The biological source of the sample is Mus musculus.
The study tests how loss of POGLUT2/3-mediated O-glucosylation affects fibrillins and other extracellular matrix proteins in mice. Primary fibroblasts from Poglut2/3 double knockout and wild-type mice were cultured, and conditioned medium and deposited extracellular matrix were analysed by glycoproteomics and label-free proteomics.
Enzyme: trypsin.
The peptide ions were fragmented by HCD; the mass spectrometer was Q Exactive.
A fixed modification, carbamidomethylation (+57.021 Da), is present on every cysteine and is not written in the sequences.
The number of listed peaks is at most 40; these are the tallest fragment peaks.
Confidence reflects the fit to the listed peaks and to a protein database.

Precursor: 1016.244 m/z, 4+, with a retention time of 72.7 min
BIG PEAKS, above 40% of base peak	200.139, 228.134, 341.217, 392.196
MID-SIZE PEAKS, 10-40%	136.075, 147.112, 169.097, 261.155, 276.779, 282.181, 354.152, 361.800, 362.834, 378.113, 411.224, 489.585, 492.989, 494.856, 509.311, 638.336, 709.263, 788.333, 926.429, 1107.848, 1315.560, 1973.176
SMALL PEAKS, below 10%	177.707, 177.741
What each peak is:
147.112  y1
261.155  y2
392.196  y3
638.336  y5
926.429  y7
1315.560  y10
228.134  b2
341.217  b3
509.311  b5
200.139  a2
169.097  int PA
282.181  int LPA
378.113  int MMD
411.224  int PALE
136.075  Y immonium
Candidate: NILPALEMMDPYEQNLVQAHNVILCQTCQFVMNK
Assignment confidence: probable
Mods: only the fixed ones
Explained intensity: 73%
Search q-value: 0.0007
Protein match: Prosaposin (Psap, Q61207)
Protein positions: 293-326
Precursor neutral mass: 4060.947 Da
Residues whose order the peaks leave open: N1-I2, P4-A5, L6-L24, C25-T27, C28-Q29, F30-V31